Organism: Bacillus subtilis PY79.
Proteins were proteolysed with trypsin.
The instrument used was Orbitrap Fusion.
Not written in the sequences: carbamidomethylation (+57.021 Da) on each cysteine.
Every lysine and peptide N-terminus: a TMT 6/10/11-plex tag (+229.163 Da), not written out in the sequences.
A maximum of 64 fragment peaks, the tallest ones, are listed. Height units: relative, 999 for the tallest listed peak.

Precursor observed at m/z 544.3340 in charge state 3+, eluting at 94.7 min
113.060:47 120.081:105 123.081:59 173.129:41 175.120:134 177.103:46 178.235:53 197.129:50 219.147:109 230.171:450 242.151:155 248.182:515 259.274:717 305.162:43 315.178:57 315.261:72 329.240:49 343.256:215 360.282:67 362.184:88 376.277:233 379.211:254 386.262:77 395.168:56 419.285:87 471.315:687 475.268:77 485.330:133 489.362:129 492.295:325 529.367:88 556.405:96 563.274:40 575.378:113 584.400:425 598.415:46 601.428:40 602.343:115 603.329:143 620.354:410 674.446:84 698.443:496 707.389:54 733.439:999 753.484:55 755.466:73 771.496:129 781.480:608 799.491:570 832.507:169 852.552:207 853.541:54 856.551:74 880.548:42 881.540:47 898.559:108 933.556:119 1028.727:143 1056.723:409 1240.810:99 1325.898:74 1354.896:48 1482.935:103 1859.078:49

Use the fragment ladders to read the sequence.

A precursor at m/z 544.3340 with charge 3+ means a neutral mass of 1629.980 Da.

From a start of water plus a proton (19.018), the y ions read from the C-terminal end:
y1 175.120: +156.102 = R
y3 379.211: +204.091 = a gap that could be F + G
y4 492.295: +113.084 = L/I
y5 620.354: +128.059 = Q
y6 733.439: +113.085 = L/I
y7 832.507: +99.068 = V
y8 933.556: +101.049 = T
Whole peptide (MH+) minus the last y ion: 697.43 = a gap, not read here

b series read N-terminus first; origin at a proton (1.007):
b1 343.256: +342.249 = L/I with the terminal +229.16
b2 471.315: +128.059 = Q
b3 584.400: +113.085 = L/I
b4 698.443: +114.043 = N
b5 799.491: +101.048 = T
b6 898.559: +99.068 = V

That gives LQLNTVLQL(204.091 Da)R; these steps do not settle the rest. Leu and Ile weigh the same, so both are written L.

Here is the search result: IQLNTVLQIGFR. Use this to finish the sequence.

The gap of 204.091 is GF, calculated 204.090.
The whole peptide comes to 1629.977 Da, against 1629.980 measured.

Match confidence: secure
Peak labels: 120.081 -> F immonium; 175.120 -> y1; 230.171 -> intact tag; 242.151 -> int QL; 305.162 -> y2-NH3; 315.261 -> a1; 343.256 -> b1; 362.184 -> y3-NH3; 379.211 -> y3; 471.315 -> b2; 475.268 -> y4-NH3; 492.295 -> y4; 556.405 -> a3; 584.400 -> b3; 603.329 -> y5-NH3; 620.354 -> y5; 698.443 -> b4; 733.439 -> y6; 771.496 -> a5; 781.480 -> b5-H2O; 799.491 -> b5; 832.507 -> y7; 880.548 -> b6-H2O; 881.540 -> b6-NH3; 898.559 -> b6; 933.556 -> y8